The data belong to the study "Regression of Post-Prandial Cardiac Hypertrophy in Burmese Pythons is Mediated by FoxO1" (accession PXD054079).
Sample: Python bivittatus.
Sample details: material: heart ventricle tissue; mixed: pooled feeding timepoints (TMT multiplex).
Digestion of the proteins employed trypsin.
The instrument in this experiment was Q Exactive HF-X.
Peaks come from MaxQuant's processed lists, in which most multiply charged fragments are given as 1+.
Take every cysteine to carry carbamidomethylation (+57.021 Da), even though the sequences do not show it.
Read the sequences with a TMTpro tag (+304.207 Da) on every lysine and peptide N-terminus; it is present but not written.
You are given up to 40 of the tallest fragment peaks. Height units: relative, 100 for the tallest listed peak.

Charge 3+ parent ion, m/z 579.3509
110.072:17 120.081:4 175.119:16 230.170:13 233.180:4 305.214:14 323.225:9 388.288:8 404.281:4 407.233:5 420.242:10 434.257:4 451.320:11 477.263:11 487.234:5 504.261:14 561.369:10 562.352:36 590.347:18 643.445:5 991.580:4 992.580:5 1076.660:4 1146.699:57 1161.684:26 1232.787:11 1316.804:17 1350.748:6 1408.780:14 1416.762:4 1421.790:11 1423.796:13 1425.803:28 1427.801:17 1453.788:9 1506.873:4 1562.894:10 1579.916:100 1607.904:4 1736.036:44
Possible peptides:
1. DGIPLKPTMR, confident
Modified residues: only the fixed ones; Intensity explained: 43%; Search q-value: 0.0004; Protein: Titin (TTN, A0A9F5I8Y1); Location: 25805-25814; Protein's organism: Python bivittatus; Observed mass: 1735.031 Da; Order not shown by the fragments: P4-K6, P7-M9
Marked peaks: 175.12 is y1; 504.26 is y4; 1146.70 is y7; 1316.80 is y9; 420.24 is b1; 477.26 is b2; 590.35 is b3; 1232.79 is b6; 487.23 is y4-NH3; 562.35 is a3; 1736.04 is precursor; 643.45 is int(PLK); 305.21 is cleaved tag